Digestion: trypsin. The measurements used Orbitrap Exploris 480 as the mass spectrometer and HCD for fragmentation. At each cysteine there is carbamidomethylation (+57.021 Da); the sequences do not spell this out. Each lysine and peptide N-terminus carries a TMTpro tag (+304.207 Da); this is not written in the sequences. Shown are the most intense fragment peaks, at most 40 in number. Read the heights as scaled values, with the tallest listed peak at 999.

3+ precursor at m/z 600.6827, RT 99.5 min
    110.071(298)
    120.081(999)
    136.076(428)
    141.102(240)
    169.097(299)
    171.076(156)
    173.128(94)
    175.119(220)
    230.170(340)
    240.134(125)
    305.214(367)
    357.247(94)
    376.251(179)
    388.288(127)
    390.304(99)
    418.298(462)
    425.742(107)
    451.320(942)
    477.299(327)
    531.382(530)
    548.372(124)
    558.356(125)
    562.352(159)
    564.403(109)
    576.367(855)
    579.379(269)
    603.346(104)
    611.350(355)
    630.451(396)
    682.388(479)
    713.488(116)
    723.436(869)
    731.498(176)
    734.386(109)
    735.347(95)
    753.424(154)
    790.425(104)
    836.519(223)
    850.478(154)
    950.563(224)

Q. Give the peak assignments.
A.
451.320,y(1)
611.350,y(2)
682.388,y(3)
753.424,y(4)
850.478,y(5)
425.742,y(5)^2
376.251,b(1)
477.299,b(2)
576.367,b(3)
723.436,b(4)
836.519,b(5)
950.563,b(6)
558.356,b(3)-H2O
548.372,a(3)
141.102,PA-CO internal
169.097,PA internal
240.134,PAA internal
120.081,imm. F
305.214,intact tag

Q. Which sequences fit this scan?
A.
1. ATVFLNPAACK, 99%

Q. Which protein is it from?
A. Acylglycerol kinase, mitochondrial (AGK, Q53H12), residues 63 to 73.

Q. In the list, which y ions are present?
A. y1, y2, y3, y4 and y5.

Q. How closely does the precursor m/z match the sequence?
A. We calculate m/z 600.6826, so the error is +0.1 ppm.

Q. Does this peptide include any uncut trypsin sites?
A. The peptide contains none.